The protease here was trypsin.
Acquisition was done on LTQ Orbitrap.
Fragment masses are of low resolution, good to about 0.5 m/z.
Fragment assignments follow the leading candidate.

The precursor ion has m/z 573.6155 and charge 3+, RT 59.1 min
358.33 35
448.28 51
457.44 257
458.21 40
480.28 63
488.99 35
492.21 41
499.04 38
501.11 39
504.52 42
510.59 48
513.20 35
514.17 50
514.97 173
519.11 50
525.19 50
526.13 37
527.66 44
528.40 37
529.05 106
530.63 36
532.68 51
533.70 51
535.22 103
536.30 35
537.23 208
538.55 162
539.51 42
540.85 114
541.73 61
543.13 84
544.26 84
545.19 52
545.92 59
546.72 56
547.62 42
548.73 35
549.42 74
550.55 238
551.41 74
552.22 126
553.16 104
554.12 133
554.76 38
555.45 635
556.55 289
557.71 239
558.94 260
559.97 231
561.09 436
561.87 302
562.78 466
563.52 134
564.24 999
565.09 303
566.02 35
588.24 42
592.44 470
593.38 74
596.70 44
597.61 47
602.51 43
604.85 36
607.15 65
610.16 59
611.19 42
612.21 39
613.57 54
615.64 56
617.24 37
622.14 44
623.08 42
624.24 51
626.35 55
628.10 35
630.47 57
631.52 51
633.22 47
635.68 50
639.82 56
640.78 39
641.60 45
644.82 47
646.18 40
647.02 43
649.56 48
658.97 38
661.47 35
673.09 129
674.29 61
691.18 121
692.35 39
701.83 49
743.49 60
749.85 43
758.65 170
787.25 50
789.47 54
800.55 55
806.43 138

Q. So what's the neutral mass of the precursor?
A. The calculation (m/z − 1.00728) × 3 returns 1717.825 Da.

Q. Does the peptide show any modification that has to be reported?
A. Reportable modification: yes; carbamidomethylation on C13.

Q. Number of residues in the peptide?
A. Residues: 17.

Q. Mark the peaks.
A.
535.22 y5
592.44 y6
806.43 y8
743.49 b7
457.44 b9(2+)
514.97 b10(2+)
564.24 b11(2+)
673.09 b13(2+)
758.65 b15(2+)
555.45 b11-H2O(2+)
536.30 y5 iso1
593.38 y6 iso1

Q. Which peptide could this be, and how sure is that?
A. TRPMGSIGIDVGC(+57.02)GNGK (prob. 99%)